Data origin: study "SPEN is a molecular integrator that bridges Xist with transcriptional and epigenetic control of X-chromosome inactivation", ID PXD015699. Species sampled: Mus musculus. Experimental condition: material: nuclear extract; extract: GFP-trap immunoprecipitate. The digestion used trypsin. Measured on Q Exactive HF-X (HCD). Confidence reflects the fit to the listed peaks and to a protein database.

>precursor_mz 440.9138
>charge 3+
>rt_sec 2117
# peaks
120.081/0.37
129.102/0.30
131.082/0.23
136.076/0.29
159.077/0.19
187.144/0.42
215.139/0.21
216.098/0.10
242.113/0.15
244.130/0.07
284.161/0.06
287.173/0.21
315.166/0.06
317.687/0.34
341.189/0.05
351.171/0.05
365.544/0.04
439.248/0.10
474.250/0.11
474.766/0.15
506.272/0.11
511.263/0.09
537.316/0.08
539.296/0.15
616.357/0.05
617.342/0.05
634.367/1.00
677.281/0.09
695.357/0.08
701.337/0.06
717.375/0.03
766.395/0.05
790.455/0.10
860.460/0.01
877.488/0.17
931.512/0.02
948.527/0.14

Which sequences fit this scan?
ASTLASGVPSRFK - 99%

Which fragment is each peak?
634.37 is y5+; 187.14 is int(TL-CO); 120.08 is immonium F; 317.69 is y5++; 129.10 is y1-H2O+; 131.08 is a2+; 215.14 is int(TL); 159.08 is b2+; 877.49 is y8+; 242.11 is b3-H2O+; 474.77 is y9++; 948.53 is y9+; 790.46 is y7+; 216.10 is int(ASG); 439.25 is y8++; 537.32 is y4+; 244.13 is int(SGV); 315.17 is int(ASGV); 284.16 is int(VPS); 617.34 is y5-NH3+; 616.36 is y5-H2O+; 860.46 is y8-NH3+